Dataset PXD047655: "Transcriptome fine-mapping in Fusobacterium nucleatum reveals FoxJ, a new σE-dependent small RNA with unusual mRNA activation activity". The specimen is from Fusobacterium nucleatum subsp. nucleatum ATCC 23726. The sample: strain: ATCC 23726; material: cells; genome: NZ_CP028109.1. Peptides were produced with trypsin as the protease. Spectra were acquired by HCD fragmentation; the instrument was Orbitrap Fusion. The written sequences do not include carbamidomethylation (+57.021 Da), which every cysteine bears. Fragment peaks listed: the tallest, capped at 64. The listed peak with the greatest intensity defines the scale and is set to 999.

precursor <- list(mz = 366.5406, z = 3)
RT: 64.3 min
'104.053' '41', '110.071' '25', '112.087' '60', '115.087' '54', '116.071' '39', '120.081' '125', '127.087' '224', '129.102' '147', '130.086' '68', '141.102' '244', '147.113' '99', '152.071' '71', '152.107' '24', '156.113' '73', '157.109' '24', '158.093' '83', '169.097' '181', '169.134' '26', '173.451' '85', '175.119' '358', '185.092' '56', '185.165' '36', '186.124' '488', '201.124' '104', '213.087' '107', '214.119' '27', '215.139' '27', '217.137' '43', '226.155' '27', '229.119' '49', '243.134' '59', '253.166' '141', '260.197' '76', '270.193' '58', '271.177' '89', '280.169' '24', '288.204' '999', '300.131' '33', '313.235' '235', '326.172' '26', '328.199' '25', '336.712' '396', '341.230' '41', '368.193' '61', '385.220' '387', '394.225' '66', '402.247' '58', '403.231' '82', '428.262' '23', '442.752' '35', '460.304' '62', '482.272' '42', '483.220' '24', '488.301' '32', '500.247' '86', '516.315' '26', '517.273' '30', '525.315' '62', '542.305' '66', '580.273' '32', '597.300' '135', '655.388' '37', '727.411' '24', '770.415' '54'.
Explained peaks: 175.119: y1 +R | 288.204: y2 +I | 403.231: y3 +D | 280.169: y4++ +R | 336.712: y5++ +L | 394.225: y6++ +D | 442.752: y7++ +P | 214.119: b2 +NV | 157.109: y1-H2O | 158.093: y1-NH3 | 270.193: y2-H2O | 271.177: y2-NH3 | 385.220: y3-H2O | 542.305: y4-NH3 | 655.388: y5-NH3 | 328.199: y5-NH3++ | 770.415: y6-NH3 | 186.124: a2 | 185.092: internal PD-CO | 201.124: internal DL-CO | 213.087: internal PD | 229.119: internal DL | 326.172: internal PDL | 482.272: internal PDLR | 500.247: internal DLRD | 597.300: internal PDLRD | 112.087: imm(R-NH3)
Interpretation: NVPDLRDIR
Probability correct: 99%
Other candidates: n/a
Mods: none; Elemental formula: C46H80N16O15; Precursor mass error: +1.0 ppm; Taxon: Fusobacterium nucleatum; Measured neutral mass: 1096.600 Da; Residues whose order the peaks leave open: N1-V2